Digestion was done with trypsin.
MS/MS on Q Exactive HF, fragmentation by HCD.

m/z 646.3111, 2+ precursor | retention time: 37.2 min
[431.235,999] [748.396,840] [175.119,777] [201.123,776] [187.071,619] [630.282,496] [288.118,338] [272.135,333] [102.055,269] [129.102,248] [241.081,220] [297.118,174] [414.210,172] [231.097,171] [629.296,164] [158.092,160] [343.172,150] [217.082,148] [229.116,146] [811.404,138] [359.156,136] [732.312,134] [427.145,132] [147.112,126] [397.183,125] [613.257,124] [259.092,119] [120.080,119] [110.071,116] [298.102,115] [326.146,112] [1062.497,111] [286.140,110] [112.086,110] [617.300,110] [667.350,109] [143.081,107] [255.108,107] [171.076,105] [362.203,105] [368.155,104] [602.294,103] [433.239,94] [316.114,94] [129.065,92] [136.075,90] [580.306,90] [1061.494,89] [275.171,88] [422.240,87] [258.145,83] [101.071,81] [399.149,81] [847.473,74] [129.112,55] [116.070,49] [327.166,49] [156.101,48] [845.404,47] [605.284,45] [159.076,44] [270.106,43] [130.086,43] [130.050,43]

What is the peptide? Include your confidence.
{"EEGEVPASAFQK": "very strong"}

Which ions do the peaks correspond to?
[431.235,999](?) [748.396,840](y7) [175.119,777](?) [201.123,776](?) [187.071,619](?) [630.282,496](?) [288.118,338](a3) [272.135,333](?) [102.055,269](a1) [129.102,248](y1-H2O) [241.081,220](b2-H2O) [297.118,174](?) [414.210,172](?) [231.097,171](a2) [629.296,164](?) [158.092,160](?) [343.172,150](?) [217.082,148](?) [229.116,146](?) [811.404,138](?) [359.156,136](?) [732.312,134](?) [427.145,132](b4-H2O) [147.112,126](y1) [397.183,125](?) [613.257,124](?) [259.092,119](b2) [120.080,119](imm F) [110.071,116](?) [298.102,115](b3-H2O) [326.146,112](?) [1062.497,111](?) [286.140,110](GEV internal) [112.086,110](?) [617.300,110](?) [667.350,109](?) [143.081,107](?) [255.108,107](?) [171.076,105](?) [362.203,105](?) [368.155,104](?) [602.294,103](PASAFQ internal) [433.239,94](?) [316.114,94](b3) [129.065,92](?) [136.075,90](?) [580.306,90](y5) [1061.494,89](?) [275.171,88](y2) [422.240,87](y3) [258.145,83](y2-NH3) [101.071,81](imm Q) [399.149,81](?) [847.473,74](y8) [129.112,55](?) [116.070,49](?) [327.166,49](PASA internal) [156.101,48](?) [845.404,47](?) [605.284,45](?) [159.076,44](?) [270.106,43](?) [130.086,43](y1-NH3) [130.050,43](?)

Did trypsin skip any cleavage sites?
No missed cleavages.

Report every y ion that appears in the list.
y1, y2, y3, y5, y7 and y8.

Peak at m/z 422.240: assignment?
m/z 422.240: y3, the last 3 residues (FQK), charge 1+.